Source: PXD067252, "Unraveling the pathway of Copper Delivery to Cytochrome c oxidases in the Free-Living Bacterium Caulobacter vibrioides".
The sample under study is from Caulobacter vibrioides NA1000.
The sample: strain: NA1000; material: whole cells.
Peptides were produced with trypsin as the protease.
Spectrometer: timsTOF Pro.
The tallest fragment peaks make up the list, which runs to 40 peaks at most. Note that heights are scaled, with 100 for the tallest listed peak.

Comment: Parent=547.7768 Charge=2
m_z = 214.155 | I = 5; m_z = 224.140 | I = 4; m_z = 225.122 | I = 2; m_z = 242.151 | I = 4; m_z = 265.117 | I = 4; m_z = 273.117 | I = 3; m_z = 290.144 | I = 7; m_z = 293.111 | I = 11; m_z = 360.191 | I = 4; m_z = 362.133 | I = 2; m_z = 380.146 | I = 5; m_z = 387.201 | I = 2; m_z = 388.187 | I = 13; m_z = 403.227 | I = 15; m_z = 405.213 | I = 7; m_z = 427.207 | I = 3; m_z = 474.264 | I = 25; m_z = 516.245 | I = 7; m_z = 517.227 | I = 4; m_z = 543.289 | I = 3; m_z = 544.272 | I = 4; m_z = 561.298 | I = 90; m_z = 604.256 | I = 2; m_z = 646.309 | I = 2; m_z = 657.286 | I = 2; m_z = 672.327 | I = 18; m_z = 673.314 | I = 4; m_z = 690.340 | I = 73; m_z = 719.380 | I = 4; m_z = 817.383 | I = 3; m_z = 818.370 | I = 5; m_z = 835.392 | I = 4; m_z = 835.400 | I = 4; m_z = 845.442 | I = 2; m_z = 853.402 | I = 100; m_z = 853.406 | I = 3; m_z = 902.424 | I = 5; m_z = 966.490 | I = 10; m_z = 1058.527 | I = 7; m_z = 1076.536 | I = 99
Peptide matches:
1. QLYESALDR, 0.99
Calculated mass: 1093.5404 Da | Explained intensity: 59% | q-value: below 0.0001 | From protein: CarD-family transcriptional regulator (CCNA_00690, A0A0H3C7K7) | Position in protein: 131-139 | Species: Caulobacter vibrioides | Measured neutral mass: 1093.539 Da
What each peak is:
m_z = 214.155 | I = 5 | ion = a2; m_z = 224.140 | I = 4 | ion = b2-H2O; m_z = 225.122 | I = 2 | ion = b2-NH3; m_z = 242.151 | I = 4 | ion = b2; m_z = 265.117 | I = 4 | ion = internal-YE-CO; m_z = 273.117 | I = 3 | ion = y2-NH3; m_z = 290.144 | I = 7 | ion = y2; m_z = 293.111 | I = 11 | ion = internal-YE; m_z = 360.191 | I = 4 | ion = ?; m_z = 362.133 | I = 2 | ion = internal-YES-H2O; m_z = 380.146 | I = 5 | ion = internal-YES; m_z = 387.201 | I = 2 | ion = b3-H2O; m_z = 388.187 | I = 13 | ion = b3-NH3; m_z = 403.227 | I = 15 | ion = y3; m_z = 405.213 | I = 7 | ion = b3; m_z = 427.207 | I = 3 | ion = y7(2+); m_z = 474.264 | I = 25 | ion = y4; m_z = 516.245 | I = 7 | ion = b4-H2O; m_z = 517.227 | I = 4 | ion = b4-NH3; m_z = 543.289 | I = 3 | ion = y5-H2O; m_z = 544.272 | I = 4 | ion = y5-NH3; m_z = 561.298 | I = 90 | ion = y5; m_z = 604.256 | I = 2 | ion = b5-NH3; m_z = 646.309 | I = 2 | ion = ?; m_z = 657.286 | I = 2 | ion = ?; m_z = 672.327 | I = 18 | ion = y6-H2O; m_z = 673.314 | I = 4 | ion = y6-NH3; m_z = 690.340 | I = 73 | ion = y6; m_z = 719.380 | I = 4 | ion = ?; m_z = 817.383 | I = 3 | ion = ?; m_z = 818.370 | I = 5 | ion = ?; m_z = 835.392 | I = 4 | ion = y7-H2O; m_z = 835.400 | I = 4 | ion = ?; m_z = 845.442 | I = 2 | ion = ?; m_z = 853.402 | I = 100 | ion = ?; m_z = 853.406 | I = 3 | ion = y7; m_z = 902.424 | I = 5 | ion = b8-H2O; m_z = 966.490 | I = 10 | ion = y8; m_z = 1058.527 | I = 7 | ion = ?; m_z = 1076.536 | I = 99 | ion = ?